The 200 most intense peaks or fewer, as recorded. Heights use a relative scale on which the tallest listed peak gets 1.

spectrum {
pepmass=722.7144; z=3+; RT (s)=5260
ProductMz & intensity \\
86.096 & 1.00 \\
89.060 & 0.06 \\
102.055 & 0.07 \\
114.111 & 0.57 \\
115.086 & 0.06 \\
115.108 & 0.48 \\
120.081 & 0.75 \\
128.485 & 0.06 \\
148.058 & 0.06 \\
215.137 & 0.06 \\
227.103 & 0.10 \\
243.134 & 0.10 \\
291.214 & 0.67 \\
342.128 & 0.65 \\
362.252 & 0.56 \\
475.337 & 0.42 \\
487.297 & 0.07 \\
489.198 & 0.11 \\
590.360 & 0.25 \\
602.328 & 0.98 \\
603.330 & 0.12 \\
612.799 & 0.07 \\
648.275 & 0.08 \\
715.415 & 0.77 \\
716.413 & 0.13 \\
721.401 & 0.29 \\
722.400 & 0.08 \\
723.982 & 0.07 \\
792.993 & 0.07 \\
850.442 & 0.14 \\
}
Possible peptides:
  [iTRAQ4plex]-TLQDIPEDFLEMDLAK[iTRAQ4plex], 0.99
Chemical formula: C91[13C]6H156N20[15N]2O31S; Calculated mass: 2165.1170 Da; Error: +2.0 ppm; Intensity explained: 90%; Bonds covered: 8 of 15; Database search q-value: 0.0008; Measured neutral mass: 2165.121 Da
Peak assignments: 86.096 -> imm. L/I | 602.328 -> b4 | 715.415 -> b5 | 120.081 -> imm. F | 291.214 -> y1 | 342.128 -> int. PED | 114.111 -> tag reporter | 362.252 -> y2 | 115.108 -> tag reporter | 475.337 -> y3 | 590.360 -> y4 | 850.442 -> y6 | 716.413 -> b5 M+1 | 603.330 -> b4 M+1 | 489.198 -> int. PEDF | 243.134 -> int. LE | 227.103 -> int. PE | 487.297 -> b3 | 102.055 -> imm. E | 215.137 -> int. LE-CO

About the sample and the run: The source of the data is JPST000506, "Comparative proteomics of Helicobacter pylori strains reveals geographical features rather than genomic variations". Experimental condition: organism: Helicobacter pylori. Protein cleavage by trypsin.